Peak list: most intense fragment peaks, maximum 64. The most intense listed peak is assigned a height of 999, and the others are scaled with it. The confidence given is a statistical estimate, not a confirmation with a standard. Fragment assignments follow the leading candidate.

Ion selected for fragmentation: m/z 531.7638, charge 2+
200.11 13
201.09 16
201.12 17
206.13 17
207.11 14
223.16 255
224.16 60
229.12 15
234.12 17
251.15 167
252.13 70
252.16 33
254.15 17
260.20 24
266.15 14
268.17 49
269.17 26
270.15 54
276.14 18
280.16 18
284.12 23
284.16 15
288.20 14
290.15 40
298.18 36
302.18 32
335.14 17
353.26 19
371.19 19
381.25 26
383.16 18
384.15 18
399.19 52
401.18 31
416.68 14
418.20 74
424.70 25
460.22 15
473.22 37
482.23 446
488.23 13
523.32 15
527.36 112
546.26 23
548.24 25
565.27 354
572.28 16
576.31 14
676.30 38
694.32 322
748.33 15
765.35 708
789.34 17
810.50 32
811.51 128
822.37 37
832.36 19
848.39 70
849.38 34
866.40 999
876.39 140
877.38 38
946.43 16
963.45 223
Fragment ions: b3-H2O = 280.16, y2 = 290.15, b3 = 298.18, internal PTAE = 399.19, y3-NH3 = 401.18, y3 = 418.20, y7-H2O++ = 424.70, y8-H2O++ = 473.22, y8++ = 482.23, y4-NH3 = 548.24, y4 = 565.27, y5-H2O = 676.30, y5 = 694.32, y6-NH3 = 748.33, y6 = 765.35, y7-H2O = 848.39, y7-NH3 = 849.38, y7 = 866.40, y8-NH3 = 946.43, y8 = 963.45
Sequence: VPTAEFQDR (confident)
Modifications: none; Elemental formula: C46H71N13O16; Calculated monoisotopic mass: 1061.5142 Da; Cleavages seen: 7 of 8; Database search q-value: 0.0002; Protein's organism: Rattus norvegicus; Measured neutral mass: 1061.513 Da; Specificity: one end was not made by the enzyme; Order not fixed by the main ion series: D8-R9

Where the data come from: Species of origin: Rattus norvegicus. The peptides result from digestion with trypsin. For these measurements the instrument was Q Exactive HF-X.